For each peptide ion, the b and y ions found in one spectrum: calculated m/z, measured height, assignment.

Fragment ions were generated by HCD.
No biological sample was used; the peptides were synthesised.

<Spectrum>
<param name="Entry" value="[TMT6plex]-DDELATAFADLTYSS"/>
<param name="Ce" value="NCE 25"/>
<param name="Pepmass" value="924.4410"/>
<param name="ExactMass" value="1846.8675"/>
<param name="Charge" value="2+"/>
<moz>193.082 356.145 457.193 589.267 702.351 773.388 874.436 945.473 1092.541 1163.578 1278.605 1391.689 1492.737</moz>
<RelativeIntensity>6 20 12 8 31 52 51 100 58 35 43 26 20</RelativeIntensity>
<assignment>"y2" "y3" "y4" "b3" "b4" "b5" "b6" "b7" "b8" "b9" "b10" "b11" "b12"</assignment>
</Spectrum>

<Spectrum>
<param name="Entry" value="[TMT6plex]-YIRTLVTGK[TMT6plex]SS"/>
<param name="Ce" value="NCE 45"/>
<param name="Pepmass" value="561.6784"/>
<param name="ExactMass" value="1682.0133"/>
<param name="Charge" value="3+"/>
<moz>106.050 193.082 331.713 382.237 393.234 438.779 506.318 538.837 550.340 567.348 589.359 607.361 645.901 662.419 708.409 763.466 789.493 807.477 876.550 920.561 975.619 1021.609 1133.688</moz>
<RelativeIntensity>8 11 43 16 83 17 60 3 16 12 5 77 9 11 100 56 6 35 8 11 4 9 14</RelativeIntensity>
<assignment>"y1" "y2" "b3 2+" "b4 2+" "b1" "b5 2+" "b2" "b7 2+" "y3" "b8 2+" "y9 2+" "y4" "y10 2+" "b3" "y5" "b4" "b10 2+" "y6" "b5" "y7" "b6" "y8" "b8"</assignment>
</Spectrum>

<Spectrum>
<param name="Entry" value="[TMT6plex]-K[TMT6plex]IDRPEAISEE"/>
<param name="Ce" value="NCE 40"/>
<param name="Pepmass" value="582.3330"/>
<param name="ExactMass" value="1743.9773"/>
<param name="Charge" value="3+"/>
<moz>148.060 277.103 294.218 350.760 364.135 408.273 486.324 534.850 587.428 599.371 634.890 691.432 734.948 799.469 815.539 930.453 1045.480 1158.564 1197.736 1268.773</moz>
<RelativeIntensity>89 6 17 11 6 90 23 7 9 100 80 28 22 7 17 11 3 3 3 2</RelativeIntensity>
<assignment>"y1" "y2" "b1 2+" "b2 2+" "y3" "b3 2+" "b4 2+" "b5 2+" "b1" "b6 2+" "b7 2+" "b8 2+" "b9 2+" "b10 2+" "b3" "y8" "y9" "y10" "b6" "b7"</assignment>
</Spectrum>

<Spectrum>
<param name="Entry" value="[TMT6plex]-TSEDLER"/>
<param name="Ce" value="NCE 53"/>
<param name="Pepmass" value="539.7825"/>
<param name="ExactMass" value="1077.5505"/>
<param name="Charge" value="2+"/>
<moz>175.119 304.162 331.218 417.246 418.250 532.273 547.292 661.315 662.319 748.347</moz>
<RelativeIntensity>100 9 14 39 23 6 21 4 61 2</RelativeIntensity>
<assignment>"y1" "y2" "b1" "y3" "b2" "y4" "b3" "y5" "b4" "y6"</assignment>
</Spectrum>

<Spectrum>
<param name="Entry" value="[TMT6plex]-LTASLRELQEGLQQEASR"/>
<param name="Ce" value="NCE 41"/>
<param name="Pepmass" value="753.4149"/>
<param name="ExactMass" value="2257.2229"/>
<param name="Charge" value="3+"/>
<moz>175.119 262.151 333.188 343.254 436.282 444.302 462.231 500.803 515.339 557.345 590.289 602.371 621.374 685.896 714.406 715.455 718.348 770.948 828.937 831.432 834.978 872.453 888.453 899.007 907.971 958.495 963.528 999.047 1017.496 1042.563 1145.555 1258.639 1387.681</moz>
<RelativeIntensity>100 22 76 57 28 30 22 12 41 11 28 69 28 30 82 37 23 41 5 11 33 7 64 15 9 22 11 4 33 16 22 17 13</RelativeIntensity>
<assignment>"y1" "y2" "y3" "b1" "b6 2+" "b2" "y4" "b7 2+" "b3" "b8 2+" "y5" "b4" "b9 2+" "b10 2+" "b11 2+" "b5" "y6" "b12 2+" "y14 2+" "y7" "b13 2+" "y15 2+" "y8" "b14 2+" "y16 2+" "y17 2+" "b15 2+" "b16 2+" "y9" "b17 2+" "y10" "y11" "y12"</assignment>
</Spectrum>

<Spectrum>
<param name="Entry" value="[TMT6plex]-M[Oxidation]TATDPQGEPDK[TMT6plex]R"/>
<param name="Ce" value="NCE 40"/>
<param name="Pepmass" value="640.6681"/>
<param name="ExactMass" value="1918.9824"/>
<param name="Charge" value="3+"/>
<moz>175.119 266.692 372.732 377.206 465.764 478.253 529.793 532.377 549.290 578.320 635.833 650.338 721.875 744.457 765.365 772.399 930.521 1058.579 1155.632</moz>
<RelativeIntensity>7 39 13 2 2 1 3 17 1 100 2 1 11 7 10 3 6 1 7</RelativeIntensity>
<assignment>"y1" "y2 2+" "y4 2+" "b1" "y6 2+" "b2" "y7 2+" "y2" "b3" "y8 2+" "y9 2+" "b4" "y11 2+" "y4" "b5" "y12 2+" "y6" "y7" "y8"</assignment>
</Spectrum>

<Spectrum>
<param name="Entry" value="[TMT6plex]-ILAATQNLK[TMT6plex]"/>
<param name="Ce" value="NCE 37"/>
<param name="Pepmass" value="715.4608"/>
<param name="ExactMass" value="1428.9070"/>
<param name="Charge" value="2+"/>
<moz>343.254 376.276 456.338 489.360 527.375 598.413 603.403 699.460 731.461 827.519 832.509 903.546 941.562 974.583 1054.646 1087.667</moz>
<RelativeIntensity>100 58 69 22 63 41 34 20 21 13 32 30 22 39 10 44</RelativeIntensity>
<assignment>"b1" "y1" "b2" "y2" "b3" "b4" "y3" "b5" "y4" "b6" "y5" "y6" "b7" "y7" "b8" "y8"</assignment>
</Spectrum>

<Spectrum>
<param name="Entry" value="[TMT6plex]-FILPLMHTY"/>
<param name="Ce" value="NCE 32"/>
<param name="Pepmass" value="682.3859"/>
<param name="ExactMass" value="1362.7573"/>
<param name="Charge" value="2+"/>
<moz>182.081 283.129 377.239 420.188 490.323 541.325 551.228 591.849 603.407 700.460 761.365 813.544 874.449 944.584 1081.643</moz>
<RelativeIntensity>2 8 11 21 22 25 4 33 73 7 5 85 2 100 2</RelativeIntensity>
<assignment>"y1" "y2" "b1" "y3" "b2" "b7 2+" "y4" "b8 2+" "b3" "b4" "y6" "b5" "y7" "b6" "b7"</assignment>
</Spectrum>

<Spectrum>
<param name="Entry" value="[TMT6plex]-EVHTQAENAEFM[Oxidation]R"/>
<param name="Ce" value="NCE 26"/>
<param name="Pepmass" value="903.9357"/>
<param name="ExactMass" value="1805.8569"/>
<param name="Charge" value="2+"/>
<moz>175.119 359.213 458.281 469.223 595.340 669.302 675.299 696.388 724.833 783.345 824.446 983.425 1024.526 1111.484 1212.531 1338.649 1349.590 1448.659</moz>
<RelativeIntensity>32 87 100 29 73 14 15 33 18 31 23 28 27 17 31 20 40 22</RelativeIntensity>
<assignment>"y1" "b1" "b2" "y3" "b3" "y5" "y11 2+" "b4" "y12 2+" "y6" "b5" "y8" "b7" "y9" "y10" "b10" "y11" "y12"</assignment>
</Spectrum>